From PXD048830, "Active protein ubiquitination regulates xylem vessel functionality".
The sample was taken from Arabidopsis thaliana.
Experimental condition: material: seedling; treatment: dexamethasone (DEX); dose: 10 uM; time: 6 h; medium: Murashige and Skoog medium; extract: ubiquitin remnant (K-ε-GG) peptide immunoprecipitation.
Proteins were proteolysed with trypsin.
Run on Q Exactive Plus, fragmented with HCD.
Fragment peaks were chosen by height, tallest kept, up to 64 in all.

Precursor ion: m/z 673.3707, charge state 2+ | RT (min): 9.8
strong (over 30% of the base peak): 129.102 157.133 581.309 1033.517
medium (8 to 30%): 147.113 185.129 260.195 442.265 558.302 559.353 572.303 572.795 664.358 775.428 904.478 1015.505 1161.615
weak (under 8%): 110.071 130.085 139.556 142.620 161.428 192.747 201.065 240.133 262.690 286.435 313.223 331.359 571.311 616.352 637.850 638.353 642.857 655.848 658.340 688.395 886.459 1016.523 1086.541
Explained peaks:
| m/z | ion |
|---|---|
| 129.102 | y(1)-18 |
| 130.085 | y(1)-17 |
| 147.113 | y(1) |
| 157.133 | a(2) |
| 185.129 | b(2) |
| 260.195 | y(2) |
| 313.223 | b(3) |
| 442.265 | b(4) |
| 559.353 | y(4) |
| 571.311 | b(5) |
| 572.303 | y(9)-18^2 |
| 572.795 | y(9)-17^2 |
| 581.309 | y(9)^2 |
| 637.850 | y(10)^2 |
| 638.353 | y(10)^2 13C |
| 658.340 | b(6) |
| 664.358 | parent-18^2 |
| 688.395 | y(5) |
| 775.428 | y(6) |
| 886.459 | y(7)-18 |
| 904.478 | y(7) |
| 1015.505 | y(8)-18 |
| 1033.517 | y(8) |
| 1086.541 | b(9) |
| 1161.615 | y(9) |
Sequence: AIKEESEGK[GG]LK 99%
PTMs: a diglycine remnant of ubiquitin on K9
Molecular formula: C57H100N16O21
Theoretical neutral mass: 1344.7249 Da
Mass error: +1.5 ppm
Matched intensity: 86%
Bond coverage: 9 of 10
Measured neutral mass: 1344.727 Da
Order taken from the database: G8-K9